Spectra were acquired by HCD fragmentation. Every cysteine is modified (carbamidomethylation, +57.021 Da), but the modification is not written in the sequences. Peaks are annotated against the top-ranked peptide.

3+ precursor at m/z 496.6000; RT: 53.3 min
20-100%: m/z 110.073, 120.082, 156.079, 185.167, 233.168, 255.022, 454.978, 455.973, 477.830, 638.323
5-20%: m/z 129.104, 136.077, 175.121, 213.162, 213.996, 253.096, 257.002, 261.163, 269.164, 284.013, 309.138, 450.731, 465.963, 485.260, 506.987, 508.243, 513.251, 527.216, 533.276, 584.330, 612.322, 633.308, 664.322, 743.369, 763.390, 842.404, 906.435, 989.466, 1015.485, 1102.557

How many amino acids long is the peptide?
It contains 12 residues.

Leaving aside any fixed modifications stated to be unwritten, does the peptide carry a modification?
No modification to report.

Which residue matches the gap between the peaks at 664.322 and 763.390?
The residue mass of valine (V) is 99.068, which matches the gap of 99.068.

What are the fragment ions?
156.08,y1
185.17,a2
110.07,H immonium
120.08,F immonium
233.17,int. LF-28
638.32,y10^2
136.08,Y immonium
213.16,b2
664.32,y5
450.73,y7^2
261.16,int. LF
253.10,int. DH
513.25,int. FLDH
269.16,y2
763.39,y6
508.24,y8^2
533.28,y4
1015.49,y8

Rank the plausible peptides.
{"VLFLDHVMYTIH": "near certain"}

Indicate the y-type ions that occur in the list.
y1, y2, y4, y5, y6, y7, y8 and y10.

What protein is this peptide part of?
DNA-binding protein Ikaros (IKZF1, Q13422), residues 469 to 480; it is shared, with other genes numbering 1.

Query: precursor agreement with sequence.
The error is +9.3 ppm relative to the theoretical m/z of 496.5954.

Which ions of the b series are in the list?
b2.